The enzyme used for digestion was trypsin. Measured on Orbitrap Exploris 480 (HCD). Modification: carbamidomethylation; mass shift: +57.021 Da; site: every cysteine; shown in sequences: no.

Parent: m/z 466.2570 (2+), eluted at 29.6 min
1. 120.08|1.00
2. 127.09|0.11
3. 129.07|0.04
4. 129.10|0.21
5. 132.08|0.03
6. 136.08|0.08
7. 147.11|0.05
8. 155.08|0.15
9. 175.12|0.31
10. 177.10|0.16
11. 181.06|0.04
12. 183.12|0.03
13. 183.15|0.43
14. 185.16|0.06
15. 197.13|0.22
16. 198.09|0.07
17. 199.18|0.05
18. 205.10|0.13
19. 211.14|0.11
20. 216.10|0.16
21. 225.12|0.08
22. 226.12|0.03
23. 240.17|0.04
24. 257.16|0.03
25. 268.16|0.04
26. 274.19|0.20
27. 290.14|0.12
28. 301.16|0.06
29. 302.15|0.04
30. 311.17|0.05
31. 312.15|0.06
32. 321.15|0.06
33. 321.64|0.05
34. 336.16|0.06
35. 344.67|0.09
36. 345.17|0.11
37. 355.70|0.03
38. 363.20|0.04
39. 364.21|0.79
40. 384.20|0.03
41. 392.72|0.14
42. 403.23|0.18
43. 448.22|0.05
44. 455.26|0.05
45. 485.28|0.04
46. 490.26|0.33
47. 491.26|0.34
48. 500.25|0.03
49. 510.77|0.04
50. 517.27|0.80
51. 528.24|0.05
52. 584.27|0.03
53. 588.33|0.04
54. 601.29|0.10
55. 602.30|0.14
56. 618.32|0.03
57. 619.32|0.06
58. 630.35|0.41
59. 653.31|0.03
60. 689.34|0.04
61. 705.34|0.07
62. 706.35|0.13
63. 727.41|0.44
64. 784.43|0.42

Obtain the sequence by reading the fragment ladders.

For the precursor at m/z 466.2570 in charge state 2+, the neutral mass is 930.499 Da.

The y ladder begins at 19.018 (water plus a proton) and is read from the C-terminus:
y1 175.12: +156.10 = R
y2 274.19: +99.07 = V
y3 403.23: +129.04 = E
y4 517.27: +114.04 = N
y5 630.35: +113.08 = L/I
y6 727.41: +97.06 = P
y7 784.43: +57.02 = G
Step from the final y ion to the whole peptide (MH+): 147.08 = F

FGPINEVR is the matched peptide, and its calculated mass is 930.492 Da. Note that the steps do not separate L from I.

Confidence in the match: fairly high
Marked peaks:
| m/z | ion |
|---|---|
| 120.08 | imm. F |
| 127.09 | GP-CO internal |
| 155.08 | GP internal |
| 175.12 | y1 |
| 177.10 | a2 |
| 183.15 | PI-CO internal |
| 205.10 | b2 |
| 211.14 | PI internal |
| 257.16 | y2-NH3 |
| 268.16 | GPI internal |
| 274.19 | y2 |
| 364.21 | y6^2 |
| 384.20 | y7-NH3^2 |
| 392.72 | y7^2 |
| 403.23 | y3 |
| 500.25 | y4-NH3 |
| 517.27 | y4 |
| 630.35 | y5 |
| 727.41 | y6 |
| 784.43 | y7 |